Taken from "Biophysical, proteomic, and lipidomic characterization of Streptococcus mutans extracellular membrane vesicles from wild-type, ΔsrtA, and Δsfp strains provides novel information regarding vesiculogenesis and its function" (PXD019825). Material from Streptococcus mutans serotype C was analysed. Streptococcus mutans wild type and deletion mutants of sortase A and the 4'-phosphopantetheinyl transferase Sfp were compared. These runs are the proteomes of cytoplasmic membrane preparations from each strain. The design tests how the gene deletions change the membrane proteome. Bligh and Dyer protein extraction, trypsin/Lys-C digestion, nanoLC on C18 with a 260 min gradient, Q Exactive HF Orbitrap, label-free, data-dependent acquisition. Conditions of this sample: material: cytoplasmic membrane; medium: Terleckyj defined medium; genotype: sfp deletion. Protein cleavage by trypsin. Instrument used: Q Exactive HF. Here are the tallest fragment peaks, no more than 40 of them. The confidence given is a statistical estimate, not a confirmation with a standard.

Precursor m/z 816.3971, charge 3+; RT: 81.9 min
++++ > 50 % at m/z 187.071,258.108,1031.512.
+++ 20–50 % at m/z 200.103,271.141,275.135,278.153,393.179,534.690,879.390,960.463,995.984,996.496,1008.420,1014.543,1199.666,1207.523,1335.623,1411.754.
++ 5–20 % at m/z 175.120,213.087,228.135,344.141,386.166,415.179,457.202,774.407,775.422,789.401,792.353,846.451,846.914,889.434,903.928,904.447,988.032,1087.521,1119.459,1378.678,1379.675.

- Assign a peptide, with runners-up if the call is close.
  DAAQAALDDLKKAQESGNLDDMK [99%]

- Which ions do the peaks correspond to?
  y2 278.153
y3 393.179
y7 792.353
y8 879.390
y9 1008.420
y11 1207.523
y12 1335.623
y16++ 903.928
y17++ 960.463
y18++ 995.984
y19++ 1031.512
b2 187.071
b3 258.108
b4 386.166
b5 457.202
y10-NH3 1119.459
int. AQ 200.103
int. NL 228.135
int. AAQ 271.141
int. ALDD 415.179

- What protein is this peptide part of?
  Chaperone protein DnaK (dnaK, O06942), residues 533 to 555.

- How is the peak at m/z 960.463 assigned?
  The identity of the m/z 960.463 peak is y17++: the last 17 residues (LDDLKKAQESGNLDDMK), charge 2+.